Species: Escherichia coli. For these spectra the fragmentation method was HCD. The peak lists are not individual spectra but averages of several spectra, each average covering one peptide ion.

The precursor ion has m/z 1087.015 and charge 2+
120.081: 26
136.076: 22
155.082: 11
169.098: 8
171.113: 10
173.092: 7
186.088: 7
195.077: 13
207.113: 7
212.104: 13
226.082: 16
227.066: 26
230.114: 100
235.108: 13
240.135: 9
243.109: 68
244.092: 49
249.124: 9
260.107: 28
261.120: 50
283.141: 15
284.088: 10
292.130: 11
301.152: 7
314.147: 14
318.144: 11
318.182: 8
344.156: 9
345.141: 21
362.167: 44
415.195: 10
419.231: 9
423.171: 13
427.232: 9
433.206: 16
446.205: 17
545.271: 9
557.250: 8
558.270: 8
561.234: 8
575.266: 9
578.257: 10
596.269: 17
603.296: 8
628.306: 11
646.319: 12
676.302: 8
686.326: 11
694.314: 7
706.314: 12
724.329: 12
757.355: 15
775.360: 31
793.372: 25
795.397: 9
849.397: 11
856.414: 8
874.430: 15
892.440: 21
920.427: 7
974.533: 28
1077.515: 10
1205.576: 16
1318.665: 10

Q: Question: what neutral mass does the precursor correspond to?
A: The m/z less the proton mass (1.00728), all multiplied by 2, is 2172.015 Da.

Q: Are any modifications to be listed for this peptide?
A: None to report.

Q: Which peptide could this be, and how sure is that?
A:
#1 VAFTGSTEVGQQIMQYATQN: firm, 99%

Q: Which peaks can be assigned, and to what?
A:
230.11  TQ internal
243.11  y2-H2O
261.12  y2
244.09  y2-NH3
362.17  y3
775.36  b8-H2O
260.11  MQ internal
120.08  imm F
793.37  b8
136.08  imm Y
892.44  b9
345.14  y3-NH3
596.27  y5
433.21  y4
1205.58  b12
283.14  ATQ-H2O internal
874.43  b9-H2O
314.15  GQQ internal
423.17  MQY internal
235.11  YA internal
212.10  TQ-H2O internal
646.32  b7-H2O
724.33  y6
706.31  y6-H2O
155.08  AT-H2O internal
292.13  QY internal
415.20  y4-H2O
1318.67  b13
171.11  b2
578.26  y5-H2O
1077.52  b11
344.16  y3-H2O
249.12  FT internal
427.23  GQQI internal
545.27  b6-H2O
419.23  b4
318.18  b3
186.09  GQ internal
173.09  AT internal
301.15  ATQ internal
207.11  YA-CO internal

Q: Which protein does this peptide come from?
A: Aldehyde dehydrogenase B (aldB, P37685), residues 242 to 261.

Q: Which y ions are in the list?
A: y2, y3, y4, y5 and y6.

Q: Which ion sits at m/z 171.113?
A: What appears at m/z 171.113 is b2, namely the first 2 residues (VA), charge 1+.